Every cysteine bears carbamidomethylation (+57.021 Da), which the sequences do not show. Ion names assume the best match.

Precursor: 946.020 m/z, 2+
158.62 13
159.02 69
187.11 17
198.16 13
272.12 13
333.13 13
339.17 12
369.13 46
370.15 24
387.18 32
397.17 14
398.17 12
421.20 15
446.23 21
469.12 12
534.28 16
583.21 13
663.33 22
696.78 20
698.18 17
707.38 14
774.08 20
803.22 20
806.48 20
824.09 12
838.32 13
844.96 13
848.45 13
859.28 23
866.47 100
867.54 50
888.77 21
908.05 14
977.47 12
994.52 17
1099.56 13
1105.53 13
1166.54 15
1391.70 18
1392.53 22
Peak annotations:
159.02: immonium W
187.11: y2-NH3
333.13: y3
369.13: b3-H2O
387.18: b3
446.23: y4
707.38: b6-H2O
848.45: y8-H2O
866.47: y8
867.54: y8 isotope
977.47: y9-NH3
994.52: y9
1105.53: b10-NH3
1166.54: y11
1391.70: y13
Rank 1: LSWLPQGDQPPLLLEGK - 90%
Mods: none | Formula: C88H139N21O25 | Theoretical neutral mass: 1890.0251 Da | Backbone bonds with an ion: 7 of 16 | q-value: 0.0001 | From protein: DUF4384 domain-containing protein (Tery_1103, Q116V6) | Protein's organism: Trichodesmium erythraeum | Precursor neutral mass: 1890.025 Da

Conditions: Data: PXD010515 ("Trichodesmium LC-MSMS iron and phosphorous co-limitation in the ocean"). Sample species: Trichodesmium erythraeum IMS101. Experimental condition: strain: IMS101. Digestion of the proteins employed trypsin. The measurements were made on Orbitrap Fusion. Fragment m/z values are accurate only to about 0.5.